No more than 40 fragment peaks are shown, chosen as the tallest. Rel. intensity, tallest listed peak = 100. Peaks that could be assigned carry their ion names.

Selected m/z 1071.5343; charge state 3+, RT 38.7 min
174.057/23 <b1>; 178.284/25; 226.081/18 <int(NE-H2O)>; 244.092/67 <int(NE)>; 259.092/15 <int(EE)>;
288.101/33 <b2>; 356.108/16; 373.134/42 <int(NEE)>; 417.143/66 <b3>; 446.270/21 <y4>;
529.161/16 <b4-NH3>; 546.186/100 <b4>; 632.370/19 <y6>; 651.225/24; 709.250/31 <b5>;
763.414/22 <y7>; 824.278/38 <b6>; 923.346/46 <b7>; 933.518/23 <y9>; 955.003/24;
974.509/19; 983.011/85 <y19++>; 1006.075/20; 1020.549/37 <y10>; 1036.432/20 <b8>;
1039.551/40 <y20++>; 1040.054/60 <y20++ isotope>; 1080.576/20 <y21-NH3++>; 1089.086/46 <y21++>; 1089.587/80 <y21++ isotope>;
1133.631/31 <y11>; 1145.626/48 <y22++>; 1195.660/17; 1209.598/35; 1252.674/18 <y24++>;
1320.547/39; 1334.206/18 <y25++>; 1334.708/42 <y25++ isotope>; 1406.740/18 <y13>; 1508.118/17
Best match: [Acetyl]-MNEEYDVIVLGTGLTEC[Carbamidomethyl]ILSGIMSVNGKK
ID confidence: 0.99
Modifications: acetylation on the N-terminus and carbamidomethylation on C17; Formula: C138H230N34O47S3; Mass error: -0.1 ppm; Backbone bonds with an ion: 17 of 28; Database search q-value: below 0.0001; From protein: Rab GDP dissociation inhibitor beta (Gdi2, Q61598); Location: 1-29; Stretches of unproven order: G11-E16, C17-I18, G21-I22, S24-V25, N26-K29

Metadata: Taxon: Mus musculus. The peptides come from proteins digested with trypsin. Mass spectrometer LTQ Orbitrap Elite, fragmentation HCD.